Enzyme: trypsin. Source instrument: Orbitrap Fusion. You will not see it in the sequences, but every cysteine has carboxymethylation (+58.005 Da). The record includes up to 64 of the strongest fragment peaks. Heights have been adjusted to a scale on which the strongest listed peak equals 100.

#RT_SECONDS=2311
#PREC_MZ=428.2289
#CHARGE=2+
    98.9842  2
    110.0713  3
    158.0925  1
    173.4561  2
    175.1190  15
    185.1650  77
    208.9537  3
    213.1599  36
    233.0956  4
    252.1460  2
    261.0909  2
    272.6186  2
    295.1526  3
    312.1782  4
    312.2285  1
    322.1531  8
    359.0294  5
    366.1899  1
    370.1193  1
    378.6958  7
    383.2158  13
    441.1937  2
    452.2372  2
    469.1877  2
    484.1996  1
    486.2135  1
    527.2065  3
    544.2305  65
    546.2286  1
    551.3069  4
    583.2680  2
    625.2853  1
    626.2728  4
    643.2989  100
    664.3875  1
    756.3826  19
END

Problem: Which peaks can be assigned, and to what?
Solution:
mz,ion
175.1190,y1
312.1782,y2
383.2158,y3
544.2305,y4
272.6186,y4^2
643.2989,y5
322.1531,y5^2
756.3826,y6
378.6958,y6^2
213.1599,b2
312.2285,b3
158.0925,y1-17
295.1526,y2-17
366.1899,y3-17
527.2065,y4-17
626.2728,y5-17
185.1650,a2
233.0956,internal VC-28
261.0909,internal VC
370.1193,internal CAH
469.1877,internal VCAH
110.0713,immonium H

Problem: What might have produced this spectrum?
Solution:
1. VLVCAHR (prob. 99%)

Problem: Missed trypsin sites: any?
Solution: Zero missed sites.

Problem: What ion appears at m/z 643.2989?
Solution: m/z 643.2989 is labelled y5, which refers to the last 5 residues (VCAHR), charge 1+.